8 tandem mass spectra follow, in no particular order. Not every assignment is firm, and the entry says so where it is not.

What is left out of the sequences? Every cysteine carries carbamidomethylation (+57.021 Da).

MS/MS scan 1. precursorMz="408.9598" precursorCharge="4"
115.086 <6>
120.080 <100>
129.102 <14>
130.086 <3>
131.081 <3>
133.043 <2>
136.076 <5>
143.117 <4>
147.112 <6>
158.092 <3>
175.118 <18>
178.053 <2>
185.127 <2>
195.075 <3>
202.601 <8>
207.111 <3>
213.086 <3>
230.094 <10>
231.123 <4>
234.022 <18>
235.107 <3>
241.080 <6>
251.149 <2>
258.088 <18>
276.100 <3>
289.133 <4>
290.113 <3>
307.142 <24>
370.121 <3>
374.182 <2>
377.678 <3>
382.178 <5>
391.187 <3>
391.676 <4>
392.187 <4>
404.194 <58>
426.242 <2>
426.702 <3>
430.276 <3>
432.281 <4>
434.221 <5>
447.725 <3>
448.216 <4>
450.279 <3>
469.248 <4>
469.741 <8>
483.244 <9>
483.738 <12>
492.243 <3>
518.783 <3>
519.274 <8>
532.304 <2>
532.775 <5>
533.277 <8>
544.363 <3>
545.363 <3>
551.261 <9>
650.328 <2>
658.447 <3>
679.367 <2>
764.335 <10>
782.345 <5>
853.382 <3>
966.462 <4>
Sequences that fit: no peptide assigned

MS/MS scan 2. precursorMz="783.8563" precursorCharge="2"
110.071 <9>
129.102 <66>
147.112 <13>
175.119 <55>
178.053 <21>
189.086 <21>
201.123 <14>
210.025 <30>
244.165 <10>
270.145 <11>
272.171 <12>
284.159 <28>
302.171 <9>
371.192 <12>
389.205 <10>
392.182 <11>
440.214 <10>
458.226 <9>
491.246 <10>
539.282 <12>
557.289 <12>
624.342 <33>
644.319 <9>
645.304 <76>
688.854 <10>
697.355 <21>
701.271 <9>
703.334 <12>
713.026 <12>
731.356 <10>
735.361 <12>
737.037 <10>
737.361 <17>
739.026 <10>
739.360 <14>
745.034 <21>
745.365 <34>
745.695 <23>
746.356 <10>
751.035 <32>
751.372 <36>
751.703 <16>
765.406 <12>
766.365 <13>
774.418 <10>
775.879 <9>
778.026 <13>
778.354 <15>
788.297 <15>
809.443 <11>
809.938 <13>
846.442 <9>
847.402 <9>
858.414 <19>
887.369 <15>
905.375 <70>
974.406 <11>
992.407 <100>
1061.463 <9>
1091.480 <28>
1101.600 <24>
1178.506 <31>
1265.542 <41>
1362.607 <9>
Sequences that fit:
- TSLSSVSPGRDCDVS (confidence 99%)
Ions assigned:
| m/z | ion |
|---|---|
| 189.086 | b2 |
| 284.159 | b3-H2O |
| 302.171 | b3 |
| 371.192 | b4-H2O |
| 389.205 | b4 |
| 458.226 | b5-H2O |
| 557.289 | b6-H2O |
| 644.319 | b7-H2O |
| 701.271 | internal-PGRDCD |
| 887.369 | y8-H2O |
| 905.375 | y8 |
| 974.406 | y9-H2O |
| 992.407 | y9 |
| 1091.480 | y10 |
| 1178.506 | y11 |
| 1265.542 | y12 |
| 1362.607 | b13 |

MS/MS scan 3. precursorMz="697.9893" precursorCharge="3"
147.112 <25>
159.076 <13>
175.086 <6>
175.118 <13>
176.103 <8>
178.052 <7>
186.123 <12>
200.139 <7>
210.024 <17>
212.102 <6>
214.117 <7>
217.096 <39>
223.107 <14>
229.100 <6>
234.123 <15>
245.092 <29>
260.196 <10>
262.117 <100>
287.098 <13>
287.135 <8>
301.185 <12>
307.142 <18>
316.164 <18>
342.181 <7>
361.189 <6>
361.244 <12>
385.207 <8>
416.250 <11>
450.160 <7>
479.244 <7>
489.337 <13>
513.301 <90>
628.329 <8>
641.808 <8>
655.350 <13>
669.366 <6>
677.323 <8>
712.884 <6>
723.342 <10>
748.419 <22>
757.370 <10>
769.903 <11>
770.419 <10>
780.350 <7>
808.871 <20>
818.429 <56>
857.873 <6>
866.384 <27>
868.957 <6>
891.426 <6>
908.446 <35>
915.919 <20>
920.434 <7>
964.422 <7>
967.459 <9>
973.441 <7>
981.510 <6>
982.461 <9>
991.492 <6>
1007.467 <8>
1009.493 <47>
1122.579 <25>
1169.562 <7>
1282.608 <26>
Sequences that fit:
- FNVDGNYCLTCGSDKTLK (confidence 99%)
Ions assigned:
| m/z | ion |
|---|---|
| 147.112 | y1 |
| 186.123 | internal-NV-CO |
| 214.117 | internal-NV |
| 234.123 | a2 |
| 245.092 | b2-NH3 |
| 260.196 | y2 |
| 262.117 | b2 |
| 287.098 | internal-DGN |
| 361.189 | b3 |
| 361.244 | y3 |
| 450.160 | internal-DGNY |
| 489.337 | y4 |
| 641.808 | y11 2+ |
| 723.342 | y12 2+ |
| 748.419 | y7 |
| 808.871 | y14 2+ |
| 891.426 | y8-NH3 |
| 908.446 | y8 |
| 915.919 | y16 2+ |
| 964.422 | b17-H2O 2+ |
| 991.492 | y9-H2O |
| 1009.493 | y9 |
| 1122.579 | y10 |
| 1282.608 | y11 |

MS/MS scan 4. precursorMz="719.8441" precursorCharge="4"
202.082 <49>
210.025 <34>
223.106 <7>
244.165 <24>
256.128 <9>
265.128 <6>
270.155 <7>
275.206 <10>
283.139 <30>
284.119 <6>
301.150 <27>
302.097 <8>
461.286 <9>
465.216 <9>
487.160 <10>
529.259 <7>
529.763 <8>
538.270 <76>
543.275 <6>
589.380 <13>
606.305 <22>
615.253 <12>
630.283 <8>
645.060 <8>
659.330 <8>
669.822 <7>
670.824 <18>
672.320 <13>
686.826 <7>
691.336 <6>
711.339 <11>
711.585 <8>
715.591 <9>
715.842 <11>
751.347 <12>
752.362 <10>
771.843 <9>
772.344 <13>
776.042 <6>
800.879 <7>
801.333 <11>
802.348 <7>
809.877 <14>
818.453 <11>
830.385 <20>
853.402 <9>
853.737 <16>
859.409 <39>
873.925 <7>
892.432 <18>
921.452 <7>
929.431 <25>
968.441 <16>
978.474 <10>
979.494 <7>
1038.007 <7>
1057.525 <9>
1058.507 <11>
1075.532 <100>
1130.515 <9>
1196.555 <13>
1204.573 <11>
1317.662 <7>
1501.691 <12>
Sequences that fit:
- NSVSYNHTNIKDADLEPCNDKWKK (confidence 99%)
Ions assigned:
| m/z | ion |
|---|---|
| 202.082 | b2 |
| 275.206 | y2 |
| 283.139 | b3-H2O |
| 301.150 | b3 |
| 302.097 | internal-DAD |
| 461.286 | y3 |
| 487.160 | internal-PCND |
| 529.259 | y8-H2O 2+ |
| 529.763 | y8-H2O 2+ iso1 |
| 538.270 | y8 2+ |
| 589.380 | y4 |
| 615.253 | internal-PCNDK |
| 659.330 | y10 2+ |
| 691.336 | y23 4+ |
| 715.591 | parent-NH3 4+ |
| 715.842 | parent-NH3 4+ iso1 |
| 752.362 | y12 2+ |
| 771.843 | b14-NH3 2+ |
| 772.344 | b14-NH3 2+ iso1 |
| 776.042 | y19 3+ |
| 800.879 | y13-H2O 2+ |
| 801.333 | internal-PCNDKW |
| 802.348 | b7 |
| 809.877 | y13 2+ |
| 818.453 | y6 |
| 859.409 | y21 3+ |
| 873.925 | y14 2+ |
| 892.432 | y22 3+ |
| 978.474 | y7 |
| 979.494 | y7 iso1 |
| 1038.007 | y17 2+ |
| 1057.525 | y8-H2O |
| 1058.507 | y8-NH3 |
| 1075.532 | y8 |
| 1130.515 | b10 |
| 1204.573 | y9 |
| 1317.662 | y10 |

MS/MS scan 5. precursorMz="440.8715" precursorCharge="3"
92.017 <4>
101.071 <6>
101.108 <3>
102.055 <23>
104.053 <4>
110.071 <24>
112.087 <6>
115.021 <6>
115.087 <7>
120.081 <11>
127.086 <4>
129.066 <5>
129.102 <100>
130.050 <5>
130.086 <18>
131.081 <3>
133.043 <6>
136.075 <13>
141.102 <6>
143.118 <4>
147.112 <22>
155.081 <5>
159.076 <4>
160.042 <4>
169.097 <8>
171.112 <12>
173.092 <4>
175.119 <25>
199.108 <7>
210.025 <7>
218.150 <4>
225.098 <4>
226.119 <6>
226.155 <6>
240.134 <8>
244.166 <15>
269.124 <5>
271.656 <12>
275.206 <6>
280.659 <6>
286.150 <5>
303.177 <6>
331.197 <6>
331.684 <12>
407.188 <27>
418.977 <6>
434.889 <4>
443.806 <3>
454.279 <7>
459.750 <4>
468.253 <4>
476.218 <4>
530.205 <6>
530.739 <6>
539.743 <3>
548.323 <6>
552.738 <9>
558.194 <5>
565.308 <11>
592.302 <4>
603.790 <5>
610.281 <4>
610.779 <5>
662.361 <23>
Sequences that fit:
- TPGNCEPPHSPK (confidence 99%)
Ions assigned:
| m/z | ion |
|---|---|
| 101.108 | Imm-K |
| 102.055 | Imm-E |
| 110.071 | Imm-H |
| 129.102 | y1-H2O |
| 130.086 | y1-NH3 |
| 133.043 | Imm-C(cam) |
| 147.112 | y1 |
| 171.112 | a2 |
| 199.108 | b2 |
| 226.119 | y4-NH3 2+ |
| 226.155 | y2-H2O |
| 244.166 | y2 |
| 269.124 | internal-PGN |
| 331.197 | y3 |
| 331.684 | y6 2+ |
| 407.188 | y11 3+ |
| 468.253 | y4 |
| 476.218 | y8 2+ |
| 530.205 | b5 |
| 558.194 | internal-PGNCE |
| 565.308 | y5 |
| 610.281 | y11 2+ |
| 610.779 | y11 2+ iso1 |
| 662.361 | y6 |

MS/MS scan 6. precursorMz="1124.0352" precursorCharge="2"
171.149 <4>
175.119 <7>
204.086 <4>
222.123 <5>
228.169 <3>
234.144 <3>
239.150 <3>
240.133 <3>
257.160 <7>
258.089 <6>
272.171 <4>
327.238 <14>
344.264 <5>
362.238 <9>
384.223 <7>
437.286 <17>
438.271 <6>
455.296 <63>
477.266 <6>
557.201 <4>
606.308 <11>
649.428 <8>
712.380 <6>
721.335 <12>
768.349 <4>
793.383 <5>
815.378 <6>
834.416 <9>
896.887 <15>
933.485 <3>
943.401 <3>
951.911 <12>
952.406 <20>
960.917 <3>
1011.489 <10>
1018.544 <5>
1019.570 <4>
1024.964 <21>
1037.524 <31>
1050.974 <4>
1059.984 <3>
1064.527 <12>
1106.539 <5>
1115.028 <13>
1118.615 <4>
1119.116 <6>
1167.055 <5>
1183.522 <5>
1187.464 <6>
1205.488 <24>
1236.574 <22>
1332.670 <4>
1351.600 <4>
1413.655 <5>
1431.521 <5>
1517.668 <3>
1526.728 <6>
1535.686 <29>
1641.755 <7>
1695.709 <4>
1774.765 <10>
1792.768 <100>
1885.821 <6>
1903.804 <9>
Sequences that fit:
- VVKQPCPSDGDMVIDEDKSK (confidence 99%)
Ions assigned:
| m/z | ion |
|---|---|
| 171.149 | a2 |
| 228.169 | internal-VK |
| 234.144 | y2 |
| 257.160 | internal-KQ |
| 258.089 | internal-PC |
| 327.238 | b3 |
| 362.238 | y3 |
| 437.286 | b4-H2O |
| 438.271 | b4-NH3 |
| 455.296 | b4 |
| 477.266 | y4 |
| 557.201 | internal-PCPSD |
| 606.308 | y5 |
| 712.380 | b6 |
| 721.335 | y6 |
| 768.349 | y14 2+ |
| 834.416 | y7 |
| 896.887 | y16 2+ |
| 933.485 | y8 |
| 951.911 | y17-H2O 2+ |
| 952.406 | y17-NH3 2+ |
| 960.917 | y17 2+ |
| 1011.489 | b9 |
| 1024.964 | y18 2+ |
| 1050.974 | b19 2+ |
| 1064.527 | y9 |
| 1115.028 | parent-H2O 2+ |
| 1236.574 | y11 |
| 1351.600 | y12 |
| 1413.655 | b13 |
| 1517.668 | y14-H2O |
| 1526.728 | b14 |
| 1535.686 | y14 |
| 1641.755 | b15 |
| 1695.709 | y15 |
| 1774.765 | y16-H2O |
| 1792.768 | y16 |
| 1885.821 | b17 |
| 1903.804 | y17-NH3 |

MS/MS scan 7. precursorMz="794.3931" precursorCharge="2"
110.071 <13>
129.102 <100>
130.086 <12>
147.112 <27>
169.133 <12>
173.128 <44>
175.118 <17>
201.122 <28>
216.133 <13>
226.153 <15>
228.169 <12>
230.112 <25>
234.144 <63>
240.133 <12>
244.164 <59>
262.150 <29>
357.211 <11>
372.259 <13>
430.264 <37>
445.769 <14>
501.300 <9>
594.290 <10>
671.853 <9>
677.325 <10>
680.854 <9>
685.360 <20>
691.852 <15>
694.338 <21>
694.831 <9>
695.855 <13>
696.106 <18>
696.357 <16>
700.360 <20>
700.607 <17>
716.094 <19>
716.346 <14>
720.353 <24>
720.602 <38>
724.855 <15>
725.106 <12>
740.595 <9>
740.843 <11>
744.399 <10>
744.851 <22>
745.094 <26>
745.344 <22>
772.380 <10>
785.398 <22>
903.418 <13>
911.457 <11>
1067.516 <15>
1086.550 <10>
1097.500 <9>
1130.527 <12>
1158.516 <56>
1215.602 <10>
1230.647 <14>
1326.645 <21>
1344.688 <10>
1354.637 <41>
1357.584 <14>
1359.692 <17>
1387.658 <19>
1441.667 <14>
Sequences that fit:
- TVAEQRPESCPVSK (confidence 99%)
Ions assigned:
| m/z | ion |
|---|---|
| 129.102 | y1-H2O |
| 130.086 | y1-NH3 |
| 147.112 | y1 |
| 173.128 | a2 |
| 201.122 | b2 |
| 216.133 | y2-H2O |
| 234.144 | y2 |
| 244.164 | a3 |
| 430.264 | y4 |
| 594.290 | y10 2+ |
| 677.325 | y6 |
| 685.360 | b6 |
| 694.338 | y12 2+ |
| 694.831 | y12 2+ iso1 |
| 903.418 | y8 |
| 911.457 | b8 |
| 1130.527 | a10 |
| 1158.516 | b10 |
| 1326.645 | a12 |
| 1354.637 | b12 |
| 1387.658 | y12 |
| 1441.667 | b13 |

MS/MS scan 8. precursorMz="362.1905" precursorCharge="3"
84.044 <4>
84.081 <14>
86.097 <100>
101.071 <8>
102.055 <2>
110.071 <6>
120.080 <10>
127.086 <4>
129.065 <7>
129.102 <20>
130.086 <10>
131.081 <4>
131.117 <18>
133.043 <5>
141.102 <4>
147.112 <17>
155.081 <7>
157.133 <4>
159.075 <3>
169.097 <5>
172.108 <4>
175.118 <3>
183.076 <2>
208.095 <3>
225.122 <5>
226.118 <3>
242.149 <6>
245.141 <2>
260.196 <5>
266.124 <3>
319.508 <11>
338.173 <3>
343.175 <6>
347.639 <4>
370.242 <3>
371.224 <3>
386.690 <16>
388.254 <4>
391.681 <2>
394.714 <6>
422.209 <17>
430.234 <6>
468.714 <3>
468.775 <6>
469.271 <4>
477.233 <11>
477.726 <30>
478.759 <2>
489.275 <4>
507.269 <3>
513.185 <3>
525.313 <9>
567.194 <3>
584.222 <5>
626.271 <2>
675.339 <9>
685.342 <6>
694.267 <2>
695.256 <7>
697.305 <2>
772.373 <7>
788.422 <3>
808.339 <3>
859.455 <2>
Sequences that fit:
- LQASCHQLK (confidence 99%)
Ions assigned:
| m/z | ion |
|---|---|
| 84.044 | Imm-Q-NH3 |
| 84.081 | Imm-K-NH3 |
| 86.097 | Imm-L/I |
| 101.071 | Imm-Q |
| 110.071 | Imm-H |
| 129.102 | y1-H2O |
| 130.086 | y1-NH3 |
| 131.081 | internal-AS-CO |
| 133.043 | Imm-C(cam) |
| 147.112 | y1 |
| 159.075 | internal-AS |
| 225.122 | b2-NH3 |
| 242.149 | b2 |
| 260.196 | y2 |
| 266.124 | internal-HQ |
| 343.175 | y5 2+ |
| 370.242 | y3-H2O |
| 371.224 | y3-NH3 |
| 386.690 | y6 2+ |
| 388.254 | y3 |
| 422.209 | y7 2+ |
| 477.233 | y8-H2O 2+ |
| 477.726 | y8-NH3 2+ |
| 513.185 | internal-SCHQ |
| 525.313 | y4 |
| 685.342 | y5 |
| 697.305 | b6 |
| 772.373 | y6 |
| 808.339 | b7-NH3 |

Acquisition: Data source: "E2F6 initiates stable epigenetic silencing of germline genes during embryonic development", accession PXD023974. The sample was obtained from Mus musculus. The study asks how the transcription factor E2F6, a PRC1.6 subunit, targets DNA methylation silencing to germline genes in early mouse embryonic development. For the proteomics part, anti-HA immunoprecipitations from nuclear extracts of mouse embryonic stem cells stably expressing 3xHA-E2F6 were compared with immunoprecipitations from untransfected control cells to identify E2F6 interaction partners. Acquisition instrument: Q Exactive Plus.